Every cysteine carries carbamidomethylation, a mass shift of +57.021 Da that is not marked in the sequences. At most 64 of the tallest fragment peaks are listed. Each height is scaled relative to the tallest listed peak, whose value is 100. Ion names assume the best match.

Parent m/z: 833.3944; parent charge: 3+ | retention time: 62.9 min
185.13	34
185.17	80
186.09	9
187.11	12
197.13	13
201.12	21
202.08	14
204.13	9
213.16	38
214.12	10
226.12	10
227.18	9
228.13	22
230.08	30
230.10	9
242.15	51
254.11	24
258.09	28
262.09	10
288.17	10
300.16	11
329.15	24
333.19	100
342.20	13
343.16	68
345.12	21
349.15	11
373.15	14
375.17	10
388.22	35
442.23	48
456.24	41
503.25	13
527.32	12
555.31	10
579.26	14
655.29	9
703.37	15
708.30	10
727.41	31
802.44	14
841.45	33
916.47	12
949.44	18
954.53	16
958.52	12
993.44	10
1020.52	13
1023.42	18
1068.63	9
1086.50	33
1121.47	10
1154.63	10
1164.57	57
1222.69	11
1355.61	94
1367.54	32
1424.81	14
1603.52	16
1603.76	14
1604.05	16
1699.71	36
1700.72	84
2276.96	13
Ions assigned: {"a2": 185.17, "b2": 213.16, "GAI internal": 242.15, "VND internal": 329.15, "y2": 333.19, "DLL internal": 342.20, "NDL internal": 343.16, "PCS internal": 345.12, "b4": 442.23, "NDLL internal": 456.24, "a5": 527.32, "b5": 555.31, "y4": 579.26, "y5": 708.30, "y8": 949.44, "y9": 1086.50, "y12": 1355.61, "y15": 1699.71}
Rank 1: IVNDLLMPCSPGDHGAIEMDWK
Confidence: fairly high
Modifications: only the fixed ones
Chemical formula: C108H168N28O34S3
Monoisotopic mass: 2497.1440 Da
Mass error: +7.0 ppm
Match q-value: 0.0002
Taxon: Schistosoma mansoni
Residues whose order the peaks leave open: I1-V2, N3-D4, L6-M7, P8-S10, P11-D13, G15-I17, M19-D20, W21-K22

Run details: organism=Schistosoma mansoni. Experimental condition: material: esophageal fragment; time: adult, 45 days after mouse infection. Enzyme used for proteolysis: trypsin.